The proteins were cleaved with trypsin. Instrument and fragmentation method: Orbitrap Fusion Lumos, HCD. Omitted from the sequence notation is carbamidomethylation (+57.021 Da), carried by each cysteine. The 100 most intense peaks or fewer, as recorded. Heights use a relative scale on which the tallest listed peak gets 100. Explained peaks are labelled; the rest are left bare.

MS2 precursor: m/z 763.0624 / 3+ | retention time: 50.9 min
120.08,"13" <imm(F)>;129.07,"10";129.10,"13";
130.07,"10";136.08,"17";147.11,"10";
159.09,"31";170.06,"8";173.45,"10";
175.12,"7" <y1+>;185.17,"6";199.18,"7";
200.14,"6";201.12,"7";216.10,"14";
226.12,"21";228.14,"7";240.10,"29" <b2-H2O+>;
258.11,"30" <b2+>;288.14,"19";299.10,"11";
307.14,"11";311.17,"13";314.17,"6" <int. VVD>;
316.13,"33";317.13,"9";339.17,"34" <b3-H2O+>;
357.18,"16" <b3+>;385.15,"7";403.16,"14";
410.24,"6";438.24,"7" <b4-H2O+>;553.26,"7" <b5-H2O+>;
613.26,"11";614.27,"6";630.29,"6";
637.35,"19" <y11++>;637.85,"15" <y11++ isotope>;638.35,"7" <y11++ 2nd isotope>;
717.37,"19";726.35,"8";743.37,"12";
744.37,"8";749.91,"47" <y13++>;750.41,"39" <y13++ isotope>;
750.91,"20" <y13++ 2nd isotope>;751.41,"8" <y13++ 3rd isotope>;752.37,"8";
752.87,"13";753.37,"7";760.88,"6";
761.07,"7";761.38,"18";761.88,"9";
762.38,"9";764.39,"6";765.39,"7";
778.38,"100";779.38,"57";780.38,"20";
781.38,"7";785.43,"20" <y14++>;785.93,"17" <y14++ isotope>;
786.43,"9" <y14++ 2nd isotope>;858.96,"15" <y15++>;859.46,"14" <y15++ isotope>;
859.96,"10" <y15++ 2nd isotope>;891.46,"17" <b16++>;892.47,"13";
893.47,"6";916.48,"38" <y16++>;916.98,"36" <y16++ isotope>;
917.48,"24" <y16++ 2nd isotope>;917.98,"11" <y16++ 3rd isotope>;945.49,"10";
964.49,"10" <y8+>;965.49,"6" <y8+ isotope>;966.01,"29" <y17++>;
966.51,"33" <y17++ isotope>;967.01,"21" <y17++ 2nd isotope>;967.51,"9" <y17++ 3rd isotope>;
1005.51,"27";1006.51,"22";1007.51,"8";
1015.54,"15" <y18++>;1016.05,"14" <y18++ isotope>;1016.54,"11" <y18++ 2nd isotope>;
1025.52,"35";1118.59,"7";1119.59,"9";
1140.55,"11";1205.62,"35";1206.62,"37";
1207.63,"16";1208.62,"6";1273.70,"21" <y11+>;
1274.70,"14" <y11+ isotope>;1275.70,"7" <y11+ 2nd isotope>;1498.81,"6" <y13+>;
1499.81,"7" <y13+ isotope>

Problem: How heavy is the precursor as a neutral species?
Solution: Subtract 1.00728 from the m/z and multiply the result by 3: 2286.165 Da.

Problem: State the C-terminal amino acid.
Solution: Arginine, written R.

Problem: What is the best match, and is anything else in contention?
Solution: EQVVDFAPQPVITKDNVTMR
Match confidence: 0.99
Other contenders: n/a

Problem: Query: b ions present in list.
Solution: b2, b3 and b16.